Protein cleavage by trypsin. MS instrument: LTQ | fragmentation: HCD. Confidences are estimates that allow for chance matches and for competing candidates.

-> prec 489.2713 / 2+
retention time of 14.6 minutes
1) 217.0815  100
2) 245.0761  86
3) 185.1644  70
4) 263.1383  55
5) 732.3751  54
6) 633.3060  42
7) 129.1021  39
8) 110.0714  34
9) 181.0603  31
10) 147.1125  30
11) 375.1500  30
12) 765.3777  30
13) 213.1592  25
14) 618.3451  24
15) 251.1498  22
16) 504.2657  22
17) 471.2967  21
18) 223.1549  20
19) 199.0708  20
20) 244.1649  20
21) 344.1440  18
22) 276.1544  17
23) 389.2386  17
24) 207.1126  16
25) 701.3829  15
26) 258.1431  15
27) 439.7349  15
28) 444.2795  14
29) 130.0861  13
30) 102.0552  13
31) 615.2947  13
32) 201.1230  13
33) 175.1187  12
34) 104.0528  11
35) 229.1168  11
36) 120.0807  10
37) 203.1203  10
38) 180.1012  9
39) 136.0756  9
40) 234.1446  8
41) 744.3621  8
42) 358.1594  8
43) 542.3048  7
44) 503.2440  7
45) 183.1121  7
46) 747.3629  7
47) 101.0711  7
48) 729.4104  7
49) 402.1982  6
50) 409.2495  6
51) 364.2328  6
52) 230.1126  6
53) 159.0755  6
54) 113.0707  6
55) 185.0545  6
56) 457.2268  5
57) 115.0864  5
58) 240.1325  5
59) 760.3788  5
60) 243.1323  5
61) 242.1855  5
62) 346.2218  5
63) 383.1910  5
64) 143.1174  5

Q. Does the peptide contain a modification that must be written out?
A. Yes, record oxidation on M3.

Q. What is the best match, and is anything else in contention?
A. VLM(ox)SSPLSK
How sure: near certain, 99%

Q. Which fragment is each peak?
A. {"imm. M": 104.0528, "y1-H2O": 129.1021, "y1-NH3": 130.0861, "y1": 147.1125, "a2": 185.1644, "b2": 213.1592, "y2": 234.1446, "y7++": 383.1910, "y8++": 439.7349, "y4": 444.2795, "y6": 618.3451, "y7-CH4SO": 701.3829, "y7-H2O": 747.3629, "y7": 765.3777}

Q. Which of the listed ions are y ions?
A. y1, y2, y4, y6, y7 and y8.

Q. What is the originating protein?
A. Large ribosomal subunit protein uL24y (RPL26B, Q9FJX2), residues 28 to 36 (not unique: other genes encoding it, 1).

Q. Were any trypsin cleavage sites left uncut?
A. No site was missed.